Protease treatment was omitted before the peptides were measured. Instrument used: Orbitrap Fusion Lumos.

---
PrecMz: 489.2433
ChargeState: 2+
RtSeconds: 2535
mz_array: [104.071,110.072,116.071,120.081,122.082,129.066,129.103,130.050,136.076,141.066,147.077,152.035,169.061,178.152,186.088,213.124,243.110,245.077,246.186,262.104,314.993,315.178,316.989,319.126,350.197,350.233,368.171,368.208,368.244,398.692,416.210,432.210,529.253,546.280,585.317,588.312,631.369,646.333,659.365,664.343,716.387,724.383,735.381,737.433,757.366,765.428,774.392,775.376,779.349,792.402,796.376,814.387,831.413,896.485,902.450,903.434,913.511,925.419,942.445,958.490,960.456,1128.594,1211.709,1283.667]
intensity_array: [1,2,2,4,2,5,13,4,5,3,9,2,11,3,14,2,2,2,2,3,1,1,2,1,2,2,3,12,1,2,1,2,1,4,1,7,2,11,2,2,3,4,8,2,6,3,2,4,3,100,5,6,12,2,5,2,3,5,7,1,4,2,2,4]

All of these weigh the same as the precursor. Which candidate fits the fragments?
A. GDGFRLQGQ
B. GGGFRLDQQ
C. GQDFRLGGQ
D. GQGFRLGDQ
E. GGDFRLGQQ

GQGFRLGDQ (D). Matches among the b and y ions: 5 for A, 3 for B, 6 for C, 14 for D and 4 for E.

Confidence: very high
Explained peaks: 120.081: Imm-F; 129.066: y1-H2O; 130.050: y1-NH3; 147.077: y1; 169.061: b2-NH3; 186.088: b2; 243.110: b3; 245.077: y2-NH3; 262.104: y2; 319.126: y3; 416.210: b8++; 432.210: y4; 529.253: b5-NH3; 546.280: b5; 588.312: y5; 631.369: a6; 659.365: b6; 716.387: b7; 735.381: y6; 774.392: y7-H2O; 775.376: y7-NH3; 792.402: y7; 814.387: b8-NH3; 831.413: b8; 902.450: y8-H2O; 903.434: y8-NH3